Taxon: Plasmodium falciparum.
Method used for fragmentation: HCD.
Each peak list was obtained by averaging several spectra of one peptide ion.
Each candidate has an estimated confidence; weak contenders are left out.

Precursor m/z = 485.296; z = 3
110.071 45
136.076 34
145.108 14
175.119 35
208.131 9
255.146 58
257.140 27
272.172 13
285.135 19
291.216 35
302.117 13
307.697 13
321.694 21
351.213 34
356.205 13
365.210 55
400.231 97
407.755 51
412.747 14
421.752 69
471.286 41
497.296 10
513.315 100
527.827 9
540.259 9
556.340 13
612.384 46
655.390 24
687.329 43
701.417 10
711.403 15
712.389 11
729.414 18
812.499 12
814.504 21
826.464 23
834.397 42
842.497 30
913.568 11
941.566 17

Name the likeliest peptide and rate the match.
[iTRAQ4plex]-NRVQSLVLGAPR
Estimated confidence: very strong

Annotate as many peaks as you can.
ion	m/z
y1	175.119
y2	272.172
y4	400.231
y5	513.315
y6	612.384
y8	812.499
b2²⁺	208.131
b4²⁺	321.694
b5	729.414
b5²⁺	365.210
b6	842.497
b6²⁺	421.752
b7	941.566
b7²⁺	471.286
b8²⁺	527.827
b9²⁺	556.340
y2-NH3	255.146
b3-NH3	497.296
b5-H2O	711.403
b5-NH3	712.389
b5-H2O²⁺	356.205
b6-H2O²⁺	412.747
a5	701.417
a6	814.504
a7	913.568
cleaved tag	145.108

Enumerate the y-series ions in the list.
y1, y2, y4, y5, y6 and y8.